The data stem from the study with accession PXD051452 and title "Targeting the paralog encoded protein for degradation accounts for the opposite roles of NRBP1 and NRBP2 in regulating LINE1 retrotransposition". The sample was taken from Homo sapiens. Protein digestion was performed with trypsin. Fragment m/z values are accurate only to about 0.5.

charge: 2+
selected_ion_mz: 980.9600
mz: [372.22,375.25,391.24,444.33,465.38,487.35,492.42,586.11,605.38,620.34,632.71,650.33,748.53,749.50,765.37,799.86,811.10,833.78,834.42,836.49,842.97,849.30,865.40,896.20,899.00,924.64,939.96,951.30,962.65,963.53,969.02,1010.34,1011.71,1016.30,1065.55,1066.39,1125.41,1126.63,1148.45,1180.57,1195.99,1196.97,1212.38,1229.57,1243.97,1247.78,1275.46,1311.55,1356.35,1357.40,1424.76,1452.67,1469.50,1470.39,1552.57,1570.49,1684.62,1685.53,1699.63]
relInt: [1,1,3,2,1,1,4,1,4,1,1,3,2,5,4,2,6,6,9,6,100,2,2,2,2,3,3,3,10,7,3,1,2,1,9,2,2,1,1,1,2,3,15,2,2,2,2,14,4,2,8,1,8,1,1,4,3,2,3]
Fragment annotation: y3 +ESR at 391.24; y4 +T at 492.42; y5 +L at 605.38; y6 +C[Carbamidomethyl] at 765.37; y7 +A at 836.49; y8 +D at 951.30; y9 +N at 1065.55; y10 +M[Oxidation] at 1212.38; y11 +V at 1311.55; y12 +L at 1424.76; y14 +PY at 1684.62; y14(2+) at 842.97; y15(2+) +Y at 924.64; b5 at 650.33; b6 +V at 749.50; b9 +M[Oxidation]ND at 1125.41; b12 +AC[Carbamidomethyl]L at 1469.50; b14 +TE at 1699.63; y9 13C at 1066.39; b12 13C at 1470.39; y14 13C at 1685.53
Peptide: IYPYLVM[Oxidation]NDAC[Carbamidomethyl]LTESR, 0.99
Calculated mass: 1959.9070 Da; Intensity explained: 68%; Bond coverage: 13 of 15; Protein's organism: Homo sapiens; Observed mass: 1959.905 Da; Order taken from the database: P3-Y4, S15-R16